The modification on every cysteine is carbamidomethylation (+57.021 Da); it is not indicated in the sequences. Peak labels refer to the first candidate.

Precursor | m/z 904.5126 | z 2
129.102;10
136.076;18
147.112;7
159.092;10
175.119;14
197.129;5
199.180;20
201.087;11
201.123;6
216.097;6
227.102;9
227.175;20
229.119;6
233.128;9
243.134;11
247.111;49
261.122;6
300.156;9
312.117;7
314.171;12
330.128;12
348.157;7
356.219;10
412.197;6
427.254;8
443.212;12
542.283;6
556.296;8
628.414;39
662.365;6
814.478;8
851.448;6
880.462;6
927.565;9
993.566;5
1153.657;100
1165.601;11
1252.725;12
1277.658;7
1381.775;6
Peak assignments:
- y11, 1153.657
- y6, 628.414
- a2, 199.180
- b2, 227.175
- y1, 175.119
- EAE internal, 330.128
- LEA internal, 314.171
- y12, 1252.725
- LEAE internal, 443.212
- EA internal, 201.087
- LE internal, 243.134
- b3, 356.219
- PE internal, 227.102
- y9, 927.565
- AEV internal, 300.156
- y8, 814.478
- b5, 556.296
- b4, 427.254
- EAE-H2O internal, 312.117
- y13, 1381.775
- EV internal, 229.119
- EV-CO internal, 201.123
- VP internal, 197.129
Best match: LLEAEVPEIADGLVAIR, secure
Modified residues: none
Chemical formula: C81H138N20O26
Calculated mass: 1807.0091 Da
Intensity explained: 67%
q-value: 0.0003
Precursor neutral mass: 1807.011 Da

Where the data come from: Experimental condition: organism: human gut metagenome; material: feces. The proteins had been digested by trypsin. For these measurements the instrument was Q Exactive HF.